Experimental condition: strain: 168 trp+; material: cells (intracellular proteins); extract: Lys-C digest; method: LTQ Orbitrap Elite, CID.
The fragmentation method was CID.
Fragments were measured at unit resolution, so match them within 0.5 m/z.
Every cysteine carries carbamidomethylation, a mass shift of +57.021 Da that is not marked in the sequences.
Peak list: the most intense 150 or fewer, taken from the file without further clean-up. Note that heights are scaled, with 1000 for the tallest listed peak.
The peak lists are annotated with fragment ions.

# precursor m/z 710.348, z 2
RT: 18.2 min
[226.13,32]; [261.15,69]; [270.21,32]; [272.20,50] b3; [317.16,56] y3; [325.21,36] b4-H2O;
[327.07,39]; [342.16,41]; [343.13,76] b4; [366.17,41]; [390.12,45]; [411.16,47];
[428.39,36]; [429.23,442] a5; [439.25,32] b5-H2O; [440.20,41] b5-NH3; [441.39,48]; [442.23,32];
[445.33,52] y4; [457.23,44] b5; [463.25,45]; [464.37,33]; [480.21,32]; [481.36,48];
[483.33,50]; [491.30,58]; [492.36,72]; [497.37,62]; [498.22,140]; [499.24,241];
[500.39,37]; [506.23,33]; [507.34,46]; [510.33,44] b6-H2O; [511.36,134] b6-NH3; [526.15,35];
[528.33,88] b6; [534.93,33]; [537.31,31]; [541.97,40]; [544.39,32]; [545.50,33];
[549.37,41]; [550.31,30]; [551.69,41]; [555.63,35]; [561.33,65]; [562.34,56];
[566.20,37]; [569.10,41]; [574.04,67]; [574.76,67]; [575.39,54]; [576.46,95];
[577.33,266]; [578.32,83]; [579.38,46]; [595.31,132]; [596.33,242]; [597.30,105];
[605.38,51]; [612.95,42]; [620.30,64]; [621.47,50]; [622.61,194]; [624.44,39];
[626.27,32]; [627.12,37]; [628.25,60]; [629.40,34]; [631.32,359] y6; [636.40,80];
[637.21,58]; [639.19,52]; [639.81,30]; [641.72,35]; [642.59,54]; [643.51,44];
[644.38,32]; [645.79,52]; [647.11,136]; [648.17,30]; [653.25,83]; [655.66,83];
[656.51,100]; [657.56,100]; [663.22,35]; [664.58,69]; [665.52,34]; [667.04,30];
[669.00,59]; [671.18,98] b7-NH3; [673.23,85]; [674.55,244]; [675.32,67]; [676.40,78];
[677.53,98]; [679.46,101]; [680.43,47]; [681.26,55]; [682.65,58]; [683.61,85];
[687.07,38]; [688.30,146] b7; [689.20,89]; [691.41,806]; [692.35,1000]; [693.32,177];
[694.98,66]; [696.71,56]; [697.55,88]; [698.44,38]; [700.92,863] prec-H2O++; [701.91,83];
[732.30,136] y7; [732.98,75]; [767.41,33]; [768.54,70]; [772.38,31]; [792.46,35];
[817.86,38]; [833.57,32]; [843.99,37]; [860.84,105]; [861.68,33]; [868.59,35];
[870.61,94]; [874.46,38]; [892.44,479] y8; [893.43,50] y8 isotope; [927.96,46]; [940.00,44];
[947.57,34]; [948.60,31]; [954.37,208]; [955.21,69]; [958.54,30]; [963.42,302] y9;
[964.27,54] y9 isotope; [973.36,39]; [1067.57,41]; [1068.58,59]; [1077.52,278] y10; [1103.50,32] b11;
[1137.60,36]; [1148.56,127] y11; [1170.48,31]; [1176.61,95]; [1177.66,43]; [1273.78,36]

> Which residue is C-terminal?
Lysine (K).

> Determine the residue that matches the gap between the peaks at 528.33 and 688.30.
A residue mass of 160.03, that of cysteine (C) with carbamidomethylation, matches the observed gap of 159.97.

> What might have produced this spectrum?
* SAIANACTGEQGLK	secure

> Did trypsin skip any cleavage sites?
There are none.

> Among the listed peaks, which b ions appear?
b3, b4, b5, b6, b7 and b11.